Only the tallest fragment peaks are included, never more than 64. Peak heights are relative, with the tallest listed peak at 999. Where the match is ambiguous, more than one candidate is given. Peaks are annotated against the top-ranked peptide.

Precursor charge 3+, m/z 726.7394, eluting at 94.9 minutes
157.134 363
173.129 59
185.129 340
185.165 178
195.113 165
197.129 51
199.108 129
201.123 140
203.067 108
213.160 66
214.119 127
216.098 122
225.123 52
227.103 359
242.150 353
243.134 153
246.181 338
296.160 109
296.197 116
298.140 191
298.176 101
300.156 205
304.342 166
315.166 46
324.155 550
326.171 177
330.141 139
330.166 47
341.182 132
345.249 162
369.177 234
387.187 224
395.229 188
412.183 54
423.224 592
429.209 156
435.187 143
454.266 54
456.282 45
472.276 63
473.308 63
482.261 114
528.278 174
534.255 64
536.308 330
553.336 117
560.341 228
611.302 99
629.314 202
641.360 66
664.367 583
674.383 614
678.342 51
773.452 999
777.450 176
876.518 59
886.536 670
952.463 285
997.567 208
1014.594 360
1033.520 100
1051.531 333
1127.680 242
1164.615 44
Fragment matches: 157.134 a2, 173.129 y3^2+, 185.129 b2, 185.165 int. VL-CO, 195.113 int. PP, 199.108 int. EP-CO, 201.123 int. SI, 203.067 int. DS, 213.160 int. VL, 214.119 int. VN, 216.098 int. SQ, 225.123 int. IE-H2O, 227.103 int. EP, 242.150 int. LQ, 243.134 int. IE, 246.181 y2, 300.156 b3, 315.166 int. SQV, 324.155 int. EPP, 326.171 int. PEV, 330.141 int. NSQ, 330.166 int. SIE, 345.249 y3, 369.177 b4-H2O, 387.187 b4, 423.224 int. PPEV, 429.209 int. VNSQ, 456.282 y4-NH3, 473.308 y4, 482.261 b5-H2O, 536.308 int. PPEVL, 560.341 y5, 611.302 b6-H2O, 629.314 b6, 664.367 int. PPEVLQ, 674.383 y6, 773.452 y7, 886.536 y8, 952.463 b9, 997.567 y9-NH3, 1014.594 y9, 1033.520 b10-H2O, 1051.531 b10, 1127.680 y10, 1164.615 b11
Peptide candidates:
1. LADSIEPPEVLQIVNSQVVK (very high)
Mass error: +0.9 ppm; Matched intensity: 84%; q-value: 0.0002; Neutral mass: 2177.196 Da; Stretches of unproven order: L1-A2, I5-E6, P7-E9, V19-K20

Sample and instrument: Proteins were digested with trypsin. For these measurements the instrument was Q Exactive.